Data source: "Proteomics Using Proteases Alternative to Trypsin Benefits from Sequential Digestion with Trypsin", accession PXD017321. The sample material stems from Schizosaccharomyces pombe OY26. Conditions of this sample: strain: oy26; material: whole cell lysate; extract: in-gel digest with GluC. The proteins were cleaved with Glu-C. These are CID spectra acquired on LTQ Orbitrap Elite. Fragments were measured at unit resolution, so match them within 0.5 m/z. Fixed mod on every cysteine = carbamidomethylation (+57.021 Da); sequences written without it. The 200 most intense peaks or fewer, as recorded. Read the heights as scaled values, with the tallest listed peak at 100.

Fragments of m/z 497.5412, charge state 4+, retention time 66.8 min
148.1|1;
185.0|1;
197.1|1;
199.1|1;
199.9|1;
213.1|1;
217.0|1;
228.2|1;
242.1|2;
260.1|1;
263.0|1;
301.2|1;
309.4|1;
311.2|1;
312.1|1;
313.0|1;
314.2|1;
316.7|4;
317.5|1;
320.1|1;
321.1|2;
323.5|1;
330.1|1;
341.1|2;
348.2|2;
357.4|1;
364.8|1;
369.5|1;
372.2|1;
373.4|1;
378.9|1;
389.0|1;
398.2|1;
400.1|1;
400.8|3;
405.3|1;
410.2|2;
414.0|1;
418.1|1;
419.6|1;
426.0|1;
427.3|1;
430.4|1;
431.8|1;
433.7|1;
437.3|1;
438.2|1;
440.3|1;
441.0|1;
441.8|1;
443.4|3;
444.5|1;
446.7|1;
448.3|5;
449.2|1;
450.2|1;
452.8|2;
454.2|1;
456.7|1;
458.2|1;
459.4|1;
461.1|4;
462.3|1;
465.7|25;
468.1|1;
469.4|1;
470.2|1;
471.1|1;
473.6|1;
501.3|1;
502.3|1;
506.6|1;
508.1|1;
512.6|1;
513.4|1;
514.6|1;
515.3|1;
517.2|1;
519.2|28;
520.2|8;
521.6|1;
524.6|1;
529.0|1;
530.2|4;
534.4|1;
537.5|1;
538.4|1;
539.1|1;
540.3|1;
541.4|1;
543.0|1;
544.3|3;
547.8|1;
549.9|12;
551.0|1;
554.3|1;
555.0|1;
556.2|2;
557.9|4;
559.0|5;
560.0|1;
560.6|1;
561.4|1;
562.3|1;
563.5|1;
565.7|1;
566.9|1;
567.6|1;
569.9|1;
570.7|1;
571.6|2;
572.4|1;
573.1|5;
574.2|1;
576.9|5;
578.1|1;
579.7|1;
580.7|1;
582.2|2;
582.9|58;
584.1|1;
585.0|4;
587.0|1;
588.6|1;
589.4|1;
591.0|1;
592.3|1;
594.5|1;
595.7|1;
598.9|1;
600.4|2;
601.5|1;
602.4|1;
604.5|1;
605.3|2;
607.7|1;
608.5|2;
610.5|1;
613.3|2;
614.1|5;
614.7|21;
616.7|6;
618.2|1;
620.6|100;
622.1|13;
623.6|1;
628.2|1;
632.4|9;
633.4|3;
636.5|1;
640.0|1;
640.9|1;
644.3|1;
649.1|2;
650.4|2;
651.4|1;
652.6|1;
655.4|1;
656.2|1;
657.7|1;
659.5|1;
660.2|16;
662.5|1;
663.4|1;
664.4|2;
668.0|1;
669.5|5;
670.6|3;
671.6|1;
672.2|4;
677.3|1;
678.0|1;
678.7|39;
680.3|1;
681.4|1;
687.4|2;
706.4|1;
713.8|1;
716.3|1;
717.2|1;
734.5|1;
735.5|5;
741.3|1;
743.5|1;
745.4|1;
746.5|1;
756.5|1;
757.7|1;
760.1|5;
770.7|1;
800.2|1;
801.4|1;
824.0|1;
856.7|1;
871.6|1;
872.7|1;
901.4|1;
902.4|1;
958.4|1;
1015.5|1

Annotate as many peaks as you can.
y4 448.3
y5 519.2
y6 632.4
y6++ 316.7
y11++ 559.0
y12++ 616.7
y13++ 660.2
y15++ 760.1
y17+++ 582.9
y18+++ 620.6
b3 242.1
b6 556.2
b7 669.5
b13++ 622.1
b14++ 678.7
y16+++ or y11-H2O++ 549.9
y4 M+1 449.2
y5 M+1 520.2
y6 M+1 633.4
b7 M+1 670.6

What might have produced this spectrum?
{"GAIVKSISDSKGVLIAKTAE": "99%"}

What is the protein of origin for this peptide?
NADP-specific glutamate dehydrogenase (gdh1, P78804), residues 243 to 262.

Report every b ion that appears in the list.
b3, b6, b7, b13 and b14.

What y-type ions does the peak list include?
y4, y5, y6, y11, y12, y13, y15, y17 and y18.